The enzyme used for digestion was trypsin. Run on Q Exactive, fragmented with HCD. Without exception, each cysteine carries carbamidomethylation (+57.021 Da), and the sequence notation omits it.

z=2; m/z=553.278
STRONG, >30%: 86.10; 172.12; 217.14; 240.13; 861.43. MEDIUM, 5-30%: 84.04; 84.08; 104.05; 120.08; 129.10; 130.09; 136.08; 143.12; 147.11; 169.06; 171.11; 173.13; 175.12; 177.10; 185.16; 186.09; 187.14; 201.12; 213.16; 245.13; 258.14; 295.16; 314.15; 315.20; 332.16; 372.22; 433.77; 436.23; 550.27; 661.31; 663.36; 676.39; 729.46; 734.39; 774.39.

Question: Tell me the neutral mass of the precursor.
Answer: By the relation M = (m/z − 1.00728) × 2, M is 1104.541 Da.

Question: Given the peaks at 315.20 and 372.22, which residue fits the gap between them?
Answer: The step is 57.02; glycine (G) has residue mass 57.02 and matches it.

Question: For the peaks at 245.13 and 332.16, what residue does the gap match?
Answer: Difference 87.03, in line with serine (S) (residue mass 87.03).

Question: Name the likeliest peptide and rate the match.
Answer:
- MISISSDGPAK [high]

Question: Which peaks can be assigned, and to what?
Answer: 217.14: a2, 86.10: immonium L/I, 861.43: y9, 661.31: y7, 372.22: y4, 104.05: immonium M, 129.10: y1-18, 245.13: b2, 147.11: y1, 84.08: immonium K-17, 201.12: y2-17, 130.09: y1-17, 314.15: b3-18, 332.16: b3, 315.20: y3

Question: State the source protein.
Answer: AMP deaminase (AMD1, P15274), residues 306 to 316.